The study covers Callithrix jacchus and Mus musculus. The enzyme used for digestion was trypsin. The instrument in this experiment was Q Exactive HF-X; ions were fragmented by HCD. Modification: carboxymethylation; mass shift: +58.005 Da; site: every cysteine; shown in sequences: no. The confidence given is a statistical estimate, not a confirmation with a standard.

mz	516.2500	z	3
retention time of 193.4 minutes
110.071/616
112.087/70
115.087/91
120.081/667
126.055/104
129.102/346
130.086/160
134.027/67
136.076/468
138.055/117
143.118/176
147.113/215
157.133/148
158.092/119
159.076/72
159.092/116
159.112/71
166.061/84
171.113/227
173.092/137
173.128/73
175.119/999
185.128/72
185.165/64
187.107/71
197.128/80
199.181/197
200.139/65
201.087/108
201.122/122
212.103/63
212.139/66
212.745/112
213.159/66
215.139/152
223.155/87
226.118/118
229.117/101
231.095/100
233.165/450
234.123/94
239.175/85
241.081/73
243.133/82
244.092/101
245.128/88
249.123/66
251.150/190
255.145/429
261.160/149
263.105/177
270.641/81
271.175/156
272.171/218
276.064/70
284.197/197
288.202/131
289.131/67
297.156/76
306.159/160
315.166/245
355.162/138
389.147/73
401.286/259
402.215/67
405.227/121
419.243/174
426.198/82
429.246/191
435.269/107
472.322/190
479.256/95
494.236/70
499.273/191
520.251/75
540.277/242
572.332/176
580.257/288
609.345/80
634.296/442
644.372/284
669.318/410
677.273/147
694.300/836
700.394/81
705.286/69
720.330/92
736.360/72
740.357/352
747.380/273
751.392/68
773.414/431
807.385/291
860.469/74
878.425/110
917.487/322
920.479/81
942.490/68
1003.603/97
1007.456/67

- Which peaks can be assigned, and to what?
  [(112.087, "immonium R-17"), (158.092, "y1-17"), (175.119, "y1"), (200.139, "b2"), (270.641, "b5^2+"), (289.131, "y2-17"), (297.156, "b3-18"), (306.159, "y2"), (315.166, "b3"), (355.162, "int PQE"), (389.147, "int INC"), (402.215, "y3-17"), (419.243, "y3"), (426.198, "int PQEA"), (540.277, "b5"), (580.257, "y4"), (669.318, "b6"), (677.273, "y5-17"), (694.300, "y5"), (740.357, "b7"), (807.385, "y6"), (878.425, "y7"), (1007.456, "y8")]

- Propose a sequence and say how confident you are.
  KADPQEAINCLMR
ID confidence: 0.99
Looks chimeric with: LHDQLELQHFLR (3+), giving b2 251.150, y2 288.202, y3 435.269, b4 494.236, y4 572.332, b6 736.360